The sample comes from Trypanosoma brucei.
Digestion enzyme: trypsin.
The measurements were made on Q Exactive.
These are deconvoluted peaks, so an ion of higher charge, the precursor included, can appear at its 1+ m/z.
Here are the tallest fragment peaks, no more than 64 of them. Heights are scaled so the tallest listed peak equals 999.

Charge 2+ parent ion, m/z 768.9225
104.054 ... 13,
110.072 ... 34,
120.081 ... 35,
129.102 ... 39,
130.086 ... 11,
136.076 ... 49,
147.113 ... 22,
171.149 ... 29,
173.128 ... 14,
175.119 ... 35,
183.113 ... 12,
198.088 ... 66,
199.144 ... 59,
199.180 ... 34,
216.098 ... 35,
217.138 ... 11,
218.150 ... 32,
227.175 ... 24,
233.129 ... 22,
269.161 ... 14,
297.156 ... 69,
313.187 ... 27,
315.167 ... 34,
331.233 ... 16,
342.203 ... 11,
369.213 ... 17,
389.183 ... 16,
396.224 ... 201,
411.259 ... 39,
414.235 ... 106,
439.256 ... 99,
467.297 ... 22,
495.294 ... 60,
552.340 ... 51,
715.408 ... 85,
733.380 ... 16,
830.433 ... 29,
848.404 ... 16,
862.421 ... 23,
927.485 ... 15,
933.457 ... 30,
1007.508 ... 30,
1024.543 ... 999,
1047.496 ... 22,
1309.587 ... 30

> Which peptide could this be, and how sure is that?
VVNTVPPDALENLR (99%)

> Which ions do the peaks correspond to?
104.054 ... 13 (?),
110.072 ... 34 (?),
120.081 ... 35 (?),
129.102 ... 39 (?),
130.086 ... 11 (?),
136.076 ... 49 (?),
147.113 ... 22 (?),
171.149 ... 29 (a2),
173.128 ... 14 (?),
175.119 ... 35 (y1),
183.113 ... 12 (?),
198.088 ... 66 (internal-NT-H2O),
199.144 ... 59 (b2),
199.180 ... 34 (?),
216.098 ... 35 (internal-NT),
217.138 ... 11 (?),
218.150 ... 32 (?),
227.175 ... 24 (?),
233.129 ... 22 (?),
269.161 ... 14 (?),
297.156 ... 69 (internal-VNT-H2O),
313.187 ... 27 (b3),
315.167 ... 34 (internal-VNT),
331.233 ... 16 (?),
342.203 ... 11 (?),
369.213 ... 17 (?),
389.183 ... 16 (?),
396.224 ... 201 (b4-H2O),
411.259 ... 39 (?),
414.235 ... 106 (b4),
439.256 ... 99 (?),
467.297 ... 22 (?),
495.294 ... 60 (b5-H2O),
552.340 ... 51 (?),
715.408 ... 85 (y6),
733.380 ... 16 (?),
830.433 ... 29 (y7),
848.404 ... 16 (?),
862.421 ... 23 (?),
927.485 ... 15 (y8),
933.457 ... 30 (?),
1007.508 ... 30 (y9-NH3),
1024.543 ... 999 (y9),
1047.496 ... 22 (?),
1309.587 ... 30 (?)

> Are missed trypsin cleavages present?
Zero.

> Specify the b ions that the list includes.
b2, b3 and b4.

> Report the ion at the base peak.
m/z 1024.543 corresponds to y9, i.e. the last 9 residues (PPDALENLR), charge 1+.

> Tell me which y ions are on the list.
y1, y6, y7, y8 and y9.